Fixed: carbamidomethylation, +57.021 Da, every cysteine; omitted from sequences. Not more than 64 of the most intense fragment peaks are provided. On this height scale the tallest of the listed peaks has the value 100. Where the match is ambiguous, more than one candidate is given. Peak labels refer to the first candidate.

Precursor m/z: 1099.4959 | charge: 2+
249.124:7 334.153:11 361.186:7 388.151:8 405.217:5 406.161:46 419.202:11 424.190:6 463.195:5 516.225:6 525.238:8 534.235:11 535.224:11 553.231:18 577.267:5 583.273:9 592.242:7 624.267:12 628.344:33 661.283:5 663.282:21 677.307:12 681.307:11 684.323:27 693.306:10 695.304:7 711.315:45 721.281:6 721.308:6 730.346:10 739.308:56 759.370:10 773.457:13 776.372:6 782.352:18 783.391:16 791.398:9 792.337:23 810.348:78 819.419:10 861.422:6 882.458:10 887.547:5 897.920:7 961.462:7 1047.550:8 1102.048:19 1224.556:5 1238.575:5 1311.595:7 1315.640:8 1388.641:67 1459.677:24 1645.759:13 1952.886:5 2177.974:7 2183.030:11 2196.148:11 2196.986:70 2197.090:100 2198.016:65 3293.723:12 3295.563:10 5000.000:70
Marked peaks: 249.124 = a2 | 388.151 = b3-18 | 406.161 = b3 | 424.190 = int(FEF) | 463.195 = int(EFW) | 525.238 = a4 | 534.235 = int(EFWA) | 535.224 = b4-18 | 553.231 = b4 | 583.273 = y5 | 684.323 = y6 | 711.315 = a5 | 730.346 = y13^2 | 739.308 = b5 | 782.352 = a6 | 783.391 = y7 | 792.337 = b6-18 | 810.348 = b6 | 882.458 = y8 | 1388.641 = y12 | 1459.677 = y13 | 1645.759 = y14
Proposed sequence: EFEFWAPDMYVVTYTGDK (confidence 90%)
Calculated monoisotopic mass: 2196.9714 Da
Matched intensity: 44%
Bonds covered: 8 of 17
Precursor neutral mass: 2196.977 Da

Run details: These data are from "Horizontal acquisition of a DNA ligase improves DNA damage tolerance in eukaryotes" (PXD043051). The material is from Adineta vaga. Sample conditions: material: whole animal soluble protein extract. The digesting enzyme was trypsin. Note that the instrument was timsTOF Pro.